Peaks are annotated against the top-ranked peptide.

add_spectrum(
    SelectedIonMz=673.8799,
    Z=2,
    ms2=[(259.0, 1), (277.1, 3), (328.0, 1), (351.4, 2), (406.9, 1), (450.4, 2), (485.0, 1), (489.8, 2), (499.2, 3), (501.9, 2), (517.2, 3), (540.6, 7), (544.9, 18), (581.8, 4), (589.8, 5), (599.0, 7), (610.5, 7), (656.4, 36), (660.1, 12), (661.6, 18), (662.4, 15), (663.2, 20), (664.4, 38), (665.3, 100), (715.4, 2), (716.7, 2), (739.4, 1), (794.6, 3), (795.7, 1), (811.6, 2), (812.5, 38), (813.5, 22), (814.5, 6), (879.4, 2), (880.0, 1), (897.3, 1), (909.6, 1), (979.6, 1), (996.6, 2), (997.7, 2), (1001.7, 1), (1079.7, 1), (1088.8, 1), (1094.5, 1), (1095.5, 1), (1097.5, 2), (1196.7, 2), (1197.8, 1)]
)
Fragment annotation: 450.4 y4, 517.2 b5-H2O, 544.9 y11^2, 599.0 b12^2, 661.6 a7, 665.3 parent-H2O^2, 794.6 y8-H2O, 795.7 y8-H2O isotope, 812.5 y8, 813.5 y8 isotope
Putative IDs:
1. EESGK[Label:2H(4)]PGAHVTVK[Label:2H(4)] [0.99]
Molecular formula: C57H87[2H]8N17O20; Calculated mass: 1345.7441 Da; Precursor error: +0.8 ppm; Cleavages seen: 4 of 12; From protein: Heterogeneous nuclear ribonucleoproteins A2/B1 (HNRNPA2B1, P22626); Protein positions: 100-112; Protein's organism: Homo sapiens; Precursor neutral mass: 1345.745 Da; Order not fixed by the main ion series: S3-K5, P6-H9, V10-V12

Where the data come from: The biological material was derived from Homo sapiens. Sample conditions: strain: Flp-In T-REx 293; material: cells; time: 3 h induction. Proteolysis was carried out with trypsin. Instrument: LTQ Orbitrap Elite. The fragment scans are low resolution (about ±0.5 m/z).